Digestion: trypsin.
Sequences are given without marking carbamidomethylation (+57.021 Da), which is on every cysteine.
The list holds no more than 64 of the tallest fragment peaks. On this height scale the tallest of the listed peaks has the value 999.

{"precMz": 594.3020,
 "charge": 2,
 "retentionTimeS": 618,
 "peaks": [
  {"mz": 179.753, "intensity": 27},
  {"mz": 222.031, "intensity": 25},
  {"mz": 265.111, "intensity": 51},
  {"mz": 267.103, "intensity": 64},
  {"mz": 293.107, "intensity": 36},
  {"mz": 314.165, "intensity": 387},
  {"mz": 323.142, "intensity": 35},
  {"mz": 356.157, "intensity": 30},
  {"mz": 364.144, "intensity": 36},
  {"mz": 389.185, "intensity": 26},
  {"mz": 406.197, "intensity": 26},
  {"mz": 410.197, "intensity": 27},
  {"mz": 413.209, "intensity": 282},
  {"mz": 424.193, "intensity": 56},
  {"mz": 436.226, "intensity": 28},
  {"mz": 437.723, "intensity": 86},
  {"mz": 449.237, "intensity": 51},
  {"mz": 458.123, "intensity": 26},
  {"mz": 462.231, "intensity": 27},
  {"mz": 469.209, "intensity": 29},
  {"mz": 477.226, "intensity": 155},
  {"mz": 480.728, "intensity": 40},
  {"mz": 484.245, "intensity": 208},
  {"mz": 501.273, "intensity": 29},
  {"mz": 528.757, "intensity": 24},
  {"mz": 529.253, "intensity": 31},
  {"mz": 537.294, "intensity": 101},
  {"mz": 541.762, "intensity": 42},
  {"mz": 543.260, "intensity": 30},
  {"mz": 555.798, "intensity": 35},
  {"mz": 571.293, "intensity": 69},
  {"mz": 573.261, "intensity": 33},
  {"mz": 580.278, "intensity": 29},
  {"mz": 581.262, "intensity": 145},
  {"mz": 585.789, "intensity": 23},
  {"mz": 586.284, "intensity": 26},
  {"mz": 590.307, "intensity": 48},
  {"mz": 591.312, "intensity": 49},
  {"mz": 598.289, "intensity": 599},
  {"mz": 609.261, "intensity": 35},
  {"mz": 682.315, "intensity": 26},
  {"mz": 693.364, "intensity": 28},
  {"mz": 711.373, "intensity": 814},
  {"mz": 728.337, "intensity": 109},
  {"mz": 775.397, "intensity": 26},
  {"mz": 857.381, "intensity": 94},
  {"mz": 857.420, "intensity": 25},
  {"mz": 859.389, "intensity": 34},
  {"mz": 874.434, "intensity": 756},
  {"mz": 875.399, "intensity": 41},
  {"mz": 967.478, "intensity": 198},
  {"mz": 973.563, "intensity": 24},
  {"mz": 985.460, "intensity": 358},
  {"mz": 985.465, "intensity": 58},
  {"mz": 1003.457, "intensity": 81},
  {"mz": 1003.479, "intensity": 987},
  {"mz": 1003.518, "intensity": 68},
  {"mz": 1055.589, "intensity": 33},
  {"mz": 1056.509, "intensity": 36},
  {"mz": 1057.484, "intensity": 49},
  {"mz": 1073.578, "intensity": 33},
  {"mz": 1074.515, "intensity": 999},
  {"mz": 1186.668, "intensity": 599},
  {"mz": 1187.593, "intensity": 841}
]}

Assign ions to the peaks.
413.21 → y3
484.25 → y4
598.29 → y5
711.37 → y6
874.43 → y7
437.72 → y7²⁺
1003.48 → y8
1074.52 → y9
314.17 → b3
477.23 → b4
590.31 → b5
775.40 → b7
580.28 → y5-H2O
581.26 → y5-NH3
693.36 → y6-H2O
857.42 → y7-NH3
985.47 → y8-H2O
1056.51 → y9-H2O
1057.48 → y9-NH3
528.76 → y9-H2O²⁺
529.25 → y9-NH3²⁺
449.24 → a4
585.79 → prec-NH3²⁺
1187.59 → prec
323.14 → internal NAH
364.14 → internal AEY
406.20 → internal EYL
436.23 → internal LNAH
462.23 → internal YLNA

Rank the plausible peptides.
IAEYLNAHEK (confidence 99%)

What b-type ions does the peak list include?
b3, b4, b5 and b7.